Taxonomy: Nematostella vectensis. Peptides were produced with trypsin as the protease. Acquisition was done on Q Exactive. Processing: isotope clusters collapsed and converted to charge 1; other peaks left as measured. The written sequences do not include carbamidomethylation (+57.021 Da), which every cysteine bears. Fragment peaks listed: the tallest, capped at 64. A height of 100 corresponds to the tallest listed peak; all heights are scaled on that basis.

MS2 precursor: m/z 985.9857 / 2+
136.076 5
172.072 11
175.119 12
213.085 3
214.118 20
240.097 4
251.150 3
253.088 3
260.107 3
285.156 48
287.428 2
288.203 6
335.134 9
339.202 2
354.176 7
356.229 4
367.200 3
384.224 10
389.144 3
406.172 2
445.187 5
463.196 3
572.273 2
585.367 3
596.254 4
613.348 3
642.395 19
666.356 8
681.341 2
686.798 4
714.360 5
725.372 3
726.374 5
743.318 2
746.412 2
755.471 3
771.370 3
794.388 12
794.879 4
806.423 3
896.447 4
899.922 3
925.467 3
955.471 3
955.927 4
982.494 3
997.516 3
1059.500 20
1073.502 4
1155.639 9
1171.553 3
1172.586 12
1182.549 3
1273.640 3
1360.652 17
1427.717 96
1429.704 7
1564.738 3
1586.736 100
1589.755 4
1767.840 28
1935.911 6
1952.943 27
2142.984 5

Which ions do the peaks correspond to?
175.119 is y1 +R, 666.356 is y5, 896.447 is y7 +TE, 1059.500 is y8 +Y, 1172.586 is y9 +I, 1273.640 is y10 +T, 1427.717 is y12 +PG, 714.360 is y12(2+), 214.118 is b2 +VN, 285.156 is b3 +A, 384.224 is b4 +V, 367.200 is b4-NH3, 356.229 is a4, 260.107 is internal VC, 445.187 is internal NAVC, 136.076 is Y immonium

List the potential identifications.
{"VNAVCPGTIYTESLQYR": "near certain"}

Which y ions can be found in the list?
y1, y5, y7, y8, y9, y10 and y12.

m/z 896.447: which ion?
The peak at m/z 896.447 belongs to y7, i.e. the last 7 residues (TESLQYR), charge 1+.

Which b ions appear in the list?
b2, b3 and b4.